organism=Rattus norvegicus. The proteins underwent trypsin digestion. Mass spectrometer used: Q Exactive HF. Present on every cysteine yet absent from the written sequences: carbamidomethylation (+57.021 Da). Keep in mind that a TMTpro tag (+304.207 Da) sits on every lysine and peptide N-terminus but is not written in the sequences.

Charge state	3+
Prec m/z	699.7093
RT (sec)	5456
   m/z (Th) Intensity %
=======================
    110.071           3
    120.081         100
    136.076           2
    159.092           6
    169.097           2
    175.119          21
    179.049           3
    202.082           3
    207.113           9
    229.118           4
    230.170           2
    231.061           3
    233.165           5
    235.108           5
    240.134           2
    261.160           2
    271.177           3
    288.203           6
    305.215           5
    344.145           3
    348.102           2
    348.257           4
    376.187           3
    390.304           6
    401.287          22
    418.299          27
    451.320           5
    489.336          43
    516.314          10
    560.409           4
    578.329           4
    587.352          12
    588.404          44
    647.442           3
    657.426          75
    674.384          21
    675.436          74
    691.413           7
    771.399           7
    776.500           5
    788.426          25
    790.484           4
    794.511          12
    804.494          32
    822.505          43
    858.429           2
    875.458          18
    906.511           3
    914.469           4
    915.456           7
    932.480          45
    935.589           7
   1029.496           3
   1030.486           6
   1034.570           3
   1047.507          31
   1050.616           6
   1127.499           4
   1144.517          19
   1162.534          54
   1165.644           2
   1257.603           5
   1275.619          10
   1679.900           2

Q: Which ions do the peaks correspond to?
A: y1 (175.119); y2 (288.203); y3 (401.287); y4 (516.314); y5 (587.352); y6 (674.384); y7 (788.426); y8 (875.458); y9 (932.480); y10 (1047.507); y11 (1162.534); y12 (1275.619); b1 (418.299); b2 (489.336); b3 (588.404); b4 (675.436); b5 (822.505); b6 (935.589); b7 (1050.616); b8 (1165.644); y2-17 (271.177); y7-17 (771.399); y8-17 (858.429); y9-18 (914.469); y9-17 (915.456); y10-18 (1029.496); y10-17 (1030.486); y11-18 (1144.517); y12-18 (1257.603); b4-18 (657.426); b5-18 (804.494); a1 (390.304); a3 (560.409); a4 (647.442); a5 (794.511); int. SN (202.082); int. SF-28 (207.113); int. LD (229.118); int. DD (231.061); int. FL-28 (233.165); int. SF (235.108); int. FL (261.160); int. LDD (344.145); int. FLD (376.187); imm. F (120.081); tag ion (305.215)

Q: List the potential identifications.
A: IAVSFLDDGSNSADLIR
Confidence in the match: secure

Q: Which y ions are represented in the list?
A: y1, y2, y3, y4, y5, y6, y7, y8, y9, y10, y11 and y12.

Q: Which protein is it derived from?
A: RNA-binding protein 45 (Rbm45, Q8CFD1), residues 317 to 333.